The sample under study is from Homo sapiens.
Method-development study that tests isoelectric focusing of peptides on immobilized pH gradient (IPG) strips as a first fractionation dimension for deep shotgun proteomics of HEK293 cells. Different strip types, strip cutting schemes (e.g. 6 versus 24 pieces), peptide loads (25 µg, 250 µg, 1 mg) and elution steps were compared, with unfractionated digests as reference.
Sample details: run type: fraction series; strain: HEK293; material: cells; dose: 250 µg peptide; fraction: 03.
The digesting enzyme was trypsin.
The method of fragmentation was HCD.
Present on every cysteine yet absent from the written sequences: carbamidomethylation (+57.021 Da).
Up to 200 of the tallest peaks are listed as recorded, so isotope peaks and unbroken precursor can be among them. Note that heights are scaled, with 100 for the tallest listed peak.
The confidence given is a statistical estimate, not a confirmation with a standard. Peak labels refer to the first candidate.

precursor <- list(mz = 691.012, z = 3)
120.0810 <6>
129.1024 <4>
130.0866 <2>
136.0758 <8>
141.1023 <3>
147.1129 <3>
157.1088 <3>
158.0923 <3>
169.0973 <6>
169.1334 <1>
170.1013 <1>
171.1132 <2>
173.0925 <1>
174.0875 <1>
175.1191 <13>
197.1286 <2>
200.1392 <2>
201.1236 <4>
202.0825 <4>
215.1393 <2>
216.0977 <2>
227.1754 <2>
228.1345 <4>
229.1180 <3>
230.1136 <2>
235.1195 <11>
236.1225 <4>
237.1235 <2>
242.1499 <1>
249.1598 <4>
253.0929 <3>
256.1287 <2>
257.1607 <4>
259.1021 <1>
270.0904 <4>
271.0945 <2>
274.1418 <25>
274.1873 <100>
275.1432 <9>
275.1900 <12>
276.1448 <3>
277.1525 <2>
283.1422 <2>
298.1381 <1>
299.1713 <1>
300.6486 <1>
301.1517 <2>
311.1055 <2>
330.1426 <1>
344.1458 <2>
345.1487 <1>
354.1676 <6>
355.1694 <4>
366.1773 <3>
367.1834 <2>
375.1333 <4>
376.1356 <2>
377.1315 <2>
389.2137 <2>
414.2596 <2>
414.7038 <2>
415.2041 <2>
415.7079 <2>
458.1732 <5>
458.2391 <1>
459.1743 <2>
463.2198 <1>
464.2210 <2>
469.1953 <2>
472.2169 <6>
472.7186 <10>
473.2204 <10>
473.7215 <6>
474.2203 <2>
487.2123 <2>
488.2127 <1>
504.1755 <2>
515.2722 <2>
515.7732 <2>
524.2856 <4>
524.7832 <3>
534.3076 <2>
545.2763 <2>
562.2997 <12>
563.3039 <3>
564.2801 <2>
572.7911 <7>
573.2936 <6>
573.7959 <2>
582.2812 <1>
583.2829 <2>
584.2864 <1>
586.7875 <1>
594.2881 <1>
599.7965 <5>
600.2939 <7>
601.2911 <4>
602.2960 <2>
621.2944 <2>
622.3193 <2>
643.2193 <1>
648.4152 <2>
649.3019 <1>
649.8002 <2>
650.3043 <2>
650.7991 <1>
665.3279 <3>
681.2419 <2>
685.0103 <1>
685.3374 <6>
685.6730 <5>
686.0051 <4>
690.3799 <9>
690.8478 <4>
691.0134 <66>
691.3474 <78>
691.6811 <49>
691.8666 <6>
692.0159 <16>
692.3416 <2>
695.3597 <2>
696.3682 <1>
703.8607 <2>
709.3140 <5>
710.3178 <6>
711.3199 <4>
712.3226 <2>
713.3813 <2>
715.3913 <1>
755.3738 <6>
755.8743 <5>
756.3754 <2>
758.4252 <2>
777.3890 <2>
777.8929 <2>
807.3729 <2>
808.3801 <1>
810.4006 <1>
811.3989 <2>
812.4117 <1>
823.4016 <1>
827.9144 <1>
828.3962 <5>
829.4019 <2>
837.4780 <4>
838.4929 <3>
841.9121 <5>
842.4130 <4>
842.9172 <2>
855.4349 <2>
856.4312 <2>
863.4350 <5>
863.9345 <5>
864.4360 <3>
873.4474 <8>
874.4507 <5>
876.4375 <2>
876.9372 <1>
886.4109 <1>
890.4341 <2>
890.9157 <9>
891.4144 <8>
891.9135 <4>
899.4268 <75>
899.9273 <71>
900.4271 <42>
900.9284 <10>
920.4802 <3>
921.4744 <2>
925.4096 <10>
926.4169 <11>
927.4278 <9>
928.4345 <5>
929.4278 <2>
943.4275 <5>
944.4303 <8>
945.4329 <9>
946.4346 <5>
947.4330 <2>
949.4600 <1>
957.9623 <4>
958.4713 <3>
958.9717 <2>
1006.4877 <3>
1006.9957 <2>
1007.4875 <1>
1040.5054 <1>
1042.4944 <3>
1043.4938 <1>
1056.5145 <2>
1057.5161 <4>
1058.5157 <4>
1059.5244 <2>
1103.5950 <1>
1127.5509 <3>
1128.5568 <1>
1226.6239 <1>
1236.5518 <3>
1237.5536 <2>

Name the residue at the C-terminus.
Arginine, symbol R.

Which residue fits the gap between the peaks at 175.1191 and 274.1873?
A gap of 99.0682 fits valine (V), residue mass 99.0684.

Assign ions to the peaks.
y2 (274.19), precursor³⁺ M+1 (691.35), b14²⁺ (899.43), b14²⁺ M+1 (899.93), precursor³⁺ (691.01), precursor³⁺ M+2 (691.68), b14²⁺ M+2 (900.43), precursor³⁺ M+3 (692.02), y1 (175.12), y2 M+1 (275.19), b4 (562.30), b14²⁺ M+3 (900.93), b14-NH3²⁺ (890.92), b7 (873.45), imm(Y) (136.08), b14-NH3²⁺ M+1 (891.41), b9²⁺ (572.79), y9²⁺ M+1 (600.29), imm(F) (120.08), precursor-NH3³⁺ (685.34), b9²⁺ M+1 (573.29), y12²⁺ (755.37), y6 (828.40), precursor-NH3³⁺ M+1 (685.67), b13²⁺ (841.91), y9²⁺ (599.80), y12²⁺ M+1 (755.87), b7 M+1 (874.45), b13²⁺ M+1 (842.41), b14-NH3²⁺ M+2 (891.91), internal YI-CO (249.16), y2-NH3 (257.16), precursor-NH3³⁺ M+2 (686.01), y15²⁺ (957.96), b4 M+1 (563.30), y15²⁺ M+1 (958.47), y1-H2O (157.11), y1-NH3 (158.09), y5 (665.33), y8 (1042.49), b9-NH3 (1127.55), b13²⁺ M+2 (842.92), y3 (389.21), y6 M+1 (829.40), y15²⁺ M+2 (958.97), internal PVDRD (583.28), b8²⁺ M+1 (515.77), b8²⁺ (515.27), y12²⁺ M+2 (756.38), internal EDV (344.15), b6 (758.43), b11²⁺ (703.86), b9-NH3²⁺ (564.28), b12²⁺ (777.39), a4 (534.31), b7-NH3 (856.43), b10²⁺ (622.32), y6²⁺ (414.70), b4-NH3 (545.28), b7-H2O (855.43), y14²⁺ (876.44), b14-H2O²⁺ (890.43), internal PV (197.13), internal YI (277.15), b9²⁺ M+2 (573.80), b12²⁺ M+1 (777.89), internal PV-CO (169.13), b9-NH3 M+1 (1128.56), internal PVDRD M+1 (584.29), y8 M+1 (1043.49), b10-NH3 (1226.62), precursor-H2O³⁺ (685.01), y15-NH3²⁺ (949.46), y14²⁺ M+1 (876.94)

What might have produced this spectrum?
RYIEPVDRDVYFEDVR
Posterior probability: 99%